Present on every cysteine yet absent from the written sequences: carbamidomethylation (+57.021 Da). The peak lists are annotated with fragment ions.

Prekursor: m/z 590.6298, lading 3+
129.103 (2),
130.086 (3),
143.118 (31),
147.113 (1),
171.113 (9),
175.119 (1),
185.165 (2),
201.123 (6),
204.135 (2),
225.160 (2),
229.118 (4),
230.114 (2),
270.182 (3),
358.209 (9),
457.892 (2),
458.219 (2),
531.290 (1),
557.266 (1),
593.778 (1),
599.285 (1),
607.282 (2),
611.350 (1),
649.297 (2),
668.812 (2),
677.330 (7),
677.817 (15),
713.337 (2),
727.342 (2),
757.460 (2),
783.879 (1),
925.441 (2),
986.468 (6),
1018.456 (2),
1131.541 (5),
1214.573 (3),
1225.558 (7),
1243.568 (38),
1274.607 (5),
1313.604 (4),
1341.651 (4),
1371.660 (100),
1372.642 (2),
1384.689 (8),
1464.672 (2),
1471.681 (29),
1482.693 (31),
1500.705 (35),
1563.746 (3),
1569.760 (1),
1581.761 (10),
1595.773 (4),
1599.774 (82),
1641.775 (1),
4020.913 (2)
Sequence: no reliable match
Measured neutral mass: 1768.868 Da

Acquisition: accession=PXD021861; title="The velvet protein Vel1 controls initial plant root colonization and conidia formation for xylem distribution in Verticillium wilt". This sample is of Verticillium dahliae JR2 origin. Experimental condition: strain: JR2; material: mycelium; medium: potato dextrose medium; time: 72 h growth; extract: GFP-Trap affinity pull-down. Digestion enzyme: trypsin. The instrument was Q Exactive HF. Where isotope peaks gave a fragment's charge, it was converted to its singly charged m/z.